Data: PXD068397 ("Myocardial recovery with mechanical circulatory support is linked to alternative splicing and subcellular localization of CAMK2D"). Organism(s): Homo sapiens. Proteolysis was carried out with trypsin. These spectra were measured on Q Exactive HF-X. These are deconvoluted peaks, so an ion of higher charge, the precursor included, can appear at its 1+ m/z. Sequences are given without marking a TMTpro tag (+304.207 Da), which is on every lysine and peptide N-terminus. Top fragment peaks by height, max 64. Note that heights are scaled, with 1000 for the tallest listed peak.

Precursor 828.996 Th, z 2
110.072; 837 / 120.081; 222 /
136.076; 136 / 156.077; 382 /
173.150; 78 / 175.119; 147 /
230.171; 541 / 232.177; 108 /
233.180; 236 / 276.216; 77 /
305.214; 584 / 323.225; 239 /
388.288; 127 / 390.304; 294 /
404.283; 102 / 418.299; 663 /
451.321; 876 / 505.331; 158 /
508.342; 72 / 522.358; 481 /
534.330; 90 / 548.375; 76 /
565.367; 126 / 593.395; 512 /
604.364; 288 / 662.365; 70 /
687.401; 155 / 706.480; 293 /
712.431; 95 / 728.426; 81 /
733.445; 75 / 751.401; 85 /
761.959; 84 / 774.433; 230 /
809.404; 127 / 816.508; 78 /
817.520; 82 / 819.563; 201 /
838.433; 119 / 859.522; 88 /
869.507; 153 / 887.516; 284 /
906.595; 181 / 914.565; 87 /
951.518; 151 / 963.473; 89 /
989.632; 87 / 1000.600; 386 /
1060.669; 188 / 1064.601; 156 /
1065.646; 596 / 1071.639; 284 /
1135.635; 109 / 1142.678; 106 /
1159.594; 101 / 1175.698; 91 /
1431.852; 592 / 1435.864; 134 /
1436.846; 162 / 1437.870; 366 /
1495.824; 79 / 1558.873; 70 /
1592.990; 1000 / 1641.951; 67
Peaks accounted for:
ion	m/z
y1 +K	451.321
y2 +A	522.358
y3 +A	593.395
y4 +L	706.480
y5 +L	819.563
y6 +S	906.595
b1 +L	418.299
b3 +DA	604.364
b4 +M(+15.99)	751.401
b5 +S	838.433
b6 +L	951.518
b7 +L	1064.601
b8 +A	1135.635
y7-CH4SO	989.632
y8-CH4SO	1060.669
y9-CH4SO	1175.698
b4-CH4SO	687.401
b5-CH4SO	774.433
b6-CH4SO	887.516
b7-CH4SO	1000.600
b8-CH4SO	1071.639
b9-CH4SO	1142.678
a1	390.304
a2	505.331
whole tag	305.214
Proposed peptide: LDAM(+15.99)SLLAAK 99%
PTMs: oxidation on M4
Theoretical neutral mass: 1655.9777 Da
Backbone bonds with an ion: 8 of 9
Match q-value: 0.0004
Protein's organism: Homo sapiens
Order not shown by the fragments: D2-A3